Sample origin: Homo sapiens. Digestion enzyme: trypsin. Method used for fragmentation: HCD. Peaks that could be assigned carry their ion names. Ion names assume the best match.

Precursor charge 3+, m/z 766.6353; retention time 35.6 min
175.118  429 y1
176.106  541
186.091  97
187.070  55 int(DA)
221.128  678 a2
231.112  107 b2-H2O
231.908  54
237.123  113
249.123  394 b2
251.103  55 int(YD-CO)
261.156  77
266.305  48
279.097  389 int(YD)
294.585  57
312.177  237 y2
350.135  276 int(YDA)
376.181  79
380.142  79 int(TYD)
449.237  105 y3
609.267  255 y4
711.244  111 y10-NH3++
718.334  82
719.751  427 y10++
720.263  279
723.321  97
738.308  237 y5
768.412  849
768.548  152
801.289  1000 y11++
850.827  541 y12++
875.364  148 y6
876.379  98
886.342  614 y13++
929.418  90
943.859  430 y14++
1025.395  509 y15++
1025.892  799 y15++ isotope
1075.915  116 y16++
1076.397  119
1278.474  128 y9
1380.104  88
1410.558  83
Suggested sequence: FTYDAVYC[Carbamidomethyl]C[Carbamidomethyl]NEHEC[Carbamidomethyl]HHR [99%]
Mods: carbamidomethylation on C8, carbamidomethylation on C9 and carbamidomethylation on C14
Chemical formula: C96H132N30O31S3
Monoisotopic mass: 2296.8837 Da
Precursor error: +0.2 ppm
Share of listed intensity explained: 73%
Bond coverage: 14 of 16
Protein: Leptin receptor (LEPR, P48357)
Measured neutral mass: 2296.884 Da
Residues whose order the peaks leave open: C9-E11